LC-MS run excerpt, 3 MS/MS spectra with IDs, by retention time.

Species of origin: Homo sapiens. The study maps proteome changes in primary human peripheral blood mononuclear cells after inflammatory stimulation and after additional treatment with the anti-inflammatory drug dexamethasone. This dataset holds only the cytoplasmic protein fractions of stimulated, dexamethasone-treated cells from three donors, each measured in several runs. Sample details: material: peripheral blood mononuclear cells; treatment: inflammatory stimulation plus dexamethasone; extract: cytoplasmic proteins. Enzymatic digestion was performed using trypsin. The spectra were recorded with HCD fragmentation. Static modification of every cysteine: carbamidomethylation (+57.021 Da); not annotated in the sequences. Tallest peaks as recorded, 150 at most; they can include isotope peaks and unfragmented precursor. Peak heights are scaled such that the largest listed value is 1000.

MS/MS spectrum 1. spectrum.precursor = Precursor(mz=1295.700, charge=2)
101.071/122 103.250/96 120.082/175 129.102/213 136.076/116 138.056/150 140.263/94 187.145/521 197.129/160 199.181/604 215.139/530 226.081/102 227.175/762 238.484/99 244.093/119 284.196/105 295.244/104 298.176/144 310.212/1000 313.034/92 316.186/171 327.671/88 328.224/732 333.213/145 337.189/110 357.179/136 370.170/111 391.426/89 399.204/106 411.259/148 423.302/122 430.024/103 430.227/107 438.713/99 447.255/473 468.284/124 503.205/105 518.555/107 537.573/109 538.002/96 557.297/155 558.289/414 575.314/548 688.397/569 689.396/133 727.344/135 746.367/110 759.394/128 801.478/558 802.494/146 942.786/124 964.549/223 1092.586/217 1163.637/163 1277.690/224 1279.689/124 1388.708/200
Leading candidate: IITITGTQDQIQNAQYLLQNSVK as its M+1 isotope
Match confidence: 0.90
Matched peaks: 310.21 (b3-H2O); 227.18 (b2); 328.22 (b3); 199.18 (a2); 688.40 (y6); 801.48 (y7); 575.31 (y5); 215.14 (int. IT); 187.15 (int. IT-CO); 447.26 (y4); 558.29 (y5-NH3); 1277.69 (y11); 964.55 (y8); 1092.59 (y9); 129.10 (y1-H2O); 1388.71 (y12-NH3); 316.19 (y3-NH3); 1163.64 (y10); 197.13 (int. IT-H2O); 557.30 (y5-H2O); 333.21 (y3); 357.18 (int. DQI); 689.40 (y6 13C); 423.30 (b4-H2O); 101.07 (immonium Q); 244.09 (int. QD); 136.08 (immonium Y); 430.23 (y4-NH3)

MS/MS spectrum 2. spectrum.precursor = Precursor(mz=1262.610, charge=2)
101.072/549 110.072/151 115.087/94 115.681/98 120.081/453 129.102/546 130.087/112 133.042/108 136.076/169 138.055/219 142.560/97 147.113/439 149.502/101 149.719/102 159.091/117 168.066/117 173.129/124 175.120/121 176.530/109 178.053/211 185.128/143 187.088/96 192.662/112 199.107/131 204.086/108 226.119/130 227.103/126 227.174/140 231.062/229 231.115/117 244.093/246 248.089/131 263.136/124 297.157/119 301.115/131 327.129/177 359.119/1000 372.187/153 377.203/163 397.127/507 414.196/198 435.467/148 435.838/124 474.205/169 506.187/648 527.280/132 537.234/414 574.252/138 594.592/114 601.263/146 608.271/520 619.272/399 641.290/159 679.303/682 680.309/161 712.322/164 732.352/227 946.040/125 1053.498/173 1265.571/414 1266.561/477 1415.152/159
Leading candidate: DDQFLLDGQLLPDNFIAACTEK as its M+1 isotope
Match confidence: 0.90
Matched peaks: 359.12 (b3); 679.30 (y6); 506.19 (b4); 101.07 (immonium Q); 129.10 (y1-H2O); 608.27 (y5); 120.08 (immonium F); 147.11 (y1); 537.23 (y4); 1265.57 (y11); 619.27 (b5); 244.09 (int. DQ); 231.06 (b2); 732.35 (b6); 414.20 (int. LDGQ); 327.13 (int. PDN); 1053.50 (y9); 377.20 (y3); 680.31 (y6 13C); 601.26 (b5-H2O); 185.13 (int. IA); 227.17 (int. LL); 301.12 (int. DGQ); 130.09 (y1-NH3); 133.04 (immonium C(cam))

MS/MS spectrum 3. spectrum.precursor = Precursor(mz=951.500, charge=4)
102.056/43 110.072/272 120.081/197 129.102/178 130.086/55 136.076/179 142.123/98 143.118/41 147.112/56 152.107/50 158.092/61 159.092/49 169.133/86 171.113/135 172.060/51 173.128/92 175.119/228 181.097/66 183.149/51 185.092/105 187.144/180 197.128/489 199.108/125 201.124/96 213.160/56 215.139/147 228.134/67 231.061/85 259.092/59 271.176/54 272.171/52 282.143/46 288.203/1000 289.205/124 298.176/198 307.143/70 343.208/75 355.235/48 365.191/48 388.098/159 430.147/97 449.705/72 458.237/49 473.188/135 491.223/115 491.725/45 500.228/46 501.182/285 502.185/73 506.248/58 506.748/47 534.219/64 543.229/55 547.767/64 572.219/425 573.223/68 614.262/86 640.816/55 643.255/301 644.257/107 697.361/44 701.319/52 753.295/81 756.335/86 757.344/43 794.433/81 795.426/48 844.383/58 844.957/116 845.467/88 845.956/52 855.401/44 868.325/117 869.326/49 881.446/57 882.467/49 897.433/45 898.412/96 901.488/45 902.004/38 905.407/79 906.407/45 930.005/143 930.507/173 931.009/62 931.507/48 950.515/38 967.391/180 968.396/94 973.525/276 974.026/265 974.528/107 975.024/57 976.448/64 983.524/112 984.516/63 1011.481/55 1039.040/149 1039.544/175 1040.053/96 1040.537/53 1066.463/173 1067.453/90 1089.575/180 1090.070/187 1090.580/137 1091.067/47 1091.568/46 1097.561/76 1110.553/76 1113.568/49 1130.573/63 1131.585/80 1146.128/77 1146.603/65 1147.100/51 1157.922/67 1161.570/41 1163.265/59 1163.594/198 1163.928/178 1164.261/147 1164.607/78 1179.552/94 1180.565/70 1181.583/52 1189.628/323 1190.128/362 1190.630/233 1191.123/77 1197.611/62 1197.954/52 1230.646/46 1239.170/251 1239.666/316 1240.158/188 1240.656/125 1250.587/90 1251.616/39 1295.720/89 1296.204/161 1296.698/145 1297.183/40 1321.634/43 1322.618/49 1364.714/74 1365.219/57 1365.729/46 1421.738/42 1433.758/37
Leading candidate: LTTPTYGDLNHLVSLTMSGITTSLRFPGQLNADLR
Match confidence: 0.99
Matched peaks: 288.20 (y2); 197.13 (b2-H2O); 1190.13 (y22^2 13C); 1189.63 (y22^2); 1239.67 (y23^2 13C); 973.53 (y18^2); 110.07 (immonium H); 974.03 (y18^2 13C); 1239.17 (y23^2); 1190.63 (y22^2 13C2); 175.12 (y1); 298.18 (b3-H2O); 1163.59 (y32^3 13C); 120.08 (immonium F); 1240.16 (y23^2 13C2); 1090.07 (y20^2 13C); 1089.58 (y20^2); 187.14 (a2); 136.08 (immonium Y); 1163.93 (y32^3 13C2); 1039.54 (y19^2 13C); 930.51 (y17^2 13C); 1039.04 (y19^2); 215.14 (b2); 1164.26 (y32^3 13C3); 930.01 (y17^2); 1090.58 (y20^2 13C2); 171.11 (int. GI); 1240.66 (y23^2 13C3); 199.11 (int. TP); 289.21 (y2 13C); 844.96 (y15^2); 983.52 (y9); 974.53 (y18^2 13C2); 201.12 (int. SL); 1040.05 (y19^2 13C2); 173.13 (int. SL-CO); 1295.72 (y24^2); 794.43 (y14^2); 1131.59 (y10 13C); 1191.12 (y22^2 13C3); 1146.13 (y21^2); 228.13 (int. LN); 181.10 (int. TP-H2O); 534.22 (int. PTYGD); 1130.57 (y10); 931.01 (y17^2 13C2); 158.09 (y1-NH3); 1163.27 (y32^3); 975.02 (y18^2 13C3); 213.16 (int. LV); 271.18 (y2-NH3); 1113.57 (y10-NH3); 931.51 (y17^2 13C3); 365.19 (int. LNH); 1230.65 (y34^3); 901.49 (y16^2); 143.12 (int. GI-CO)